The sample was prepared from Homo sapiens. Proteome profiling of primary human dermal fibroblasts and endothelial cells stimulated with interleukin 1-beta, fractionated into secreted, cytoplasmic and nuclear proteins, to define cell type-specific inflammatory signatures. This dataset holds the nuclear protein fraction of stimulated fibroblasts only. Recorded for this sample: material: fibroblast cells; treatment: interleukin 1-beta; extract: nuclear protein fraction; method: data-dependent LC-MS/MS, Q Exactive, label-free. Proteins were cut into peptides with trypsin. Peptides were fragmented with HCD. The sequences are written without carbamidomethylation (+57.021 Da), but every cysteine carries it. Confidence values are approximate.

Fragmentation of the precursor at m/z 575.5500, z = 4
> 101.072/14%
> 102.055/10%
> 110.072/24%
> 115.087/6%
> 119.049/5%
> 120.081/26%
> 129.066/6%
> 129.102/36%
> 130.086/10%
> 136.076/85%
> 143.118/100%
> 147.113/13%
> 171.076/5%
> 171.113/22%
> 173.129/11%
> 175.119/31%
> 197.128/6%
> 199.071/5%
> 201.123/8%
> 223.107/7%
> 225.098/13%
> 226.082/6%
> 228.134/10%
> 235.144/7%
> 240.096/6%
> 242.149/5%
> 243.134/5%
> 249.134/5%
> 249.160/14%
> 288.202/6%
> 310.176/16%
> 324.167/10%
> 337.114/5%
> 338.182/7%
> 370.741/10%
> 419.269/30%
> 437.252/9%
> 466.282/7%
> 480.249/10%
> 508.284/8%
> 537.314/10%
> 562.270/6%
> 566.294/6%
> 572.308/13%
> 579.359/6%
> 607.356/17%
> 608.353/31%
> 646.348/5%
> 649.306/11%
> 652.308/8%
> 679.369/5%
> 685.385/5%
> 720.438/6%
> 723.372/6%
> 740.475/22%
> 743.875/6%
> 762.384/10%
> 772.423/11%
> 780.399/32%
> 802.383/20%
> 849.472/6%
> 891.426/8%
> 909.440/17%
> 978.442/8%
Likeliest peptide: AVGLISHVLEQNQEGDAAYRK with an M+1 precursor
Confidence: weak
Other candidates: AVGLISHVLEQN[Deamidated]QEGDAAYRK (very weak); AVGLISHVLEQ[Deamidated]NQEGDAAYRK (very weak); AVGLISHVLEQNQ[Deamidated]EGDAAYRK (very weak)
Protein: Methylglutaconyl-CoA hydratase, mitochondrial (AUH, Q13825)
Location: 250-270
Interpreted peaks (best match): 147.113: y1 | 466.282: y3 | 537.314: y4 | 608.353: y5 | 723.372: y6 | 780.399: y7 | 909.440: y8 | 171.113: b2 | 228.134: b3 | 129.102: y1-H2O | 130.086: y1-NH3 | 762.384: y7-H2O | 891.426: y8-H2O | 802.383: y14-NH3^2+ | 143.118: a2 | 173.129: internal IS-CO | 201.123: internal IS | 225.098: internal SH | 243.134: internal LE | 324.167: internal SHV | 338.182: internal ISH | 437.252: internal ISHV | 101.072: imm(Q) | 102.055: imm(E) | 110.072: imm(H) | 136.076: imm(Y)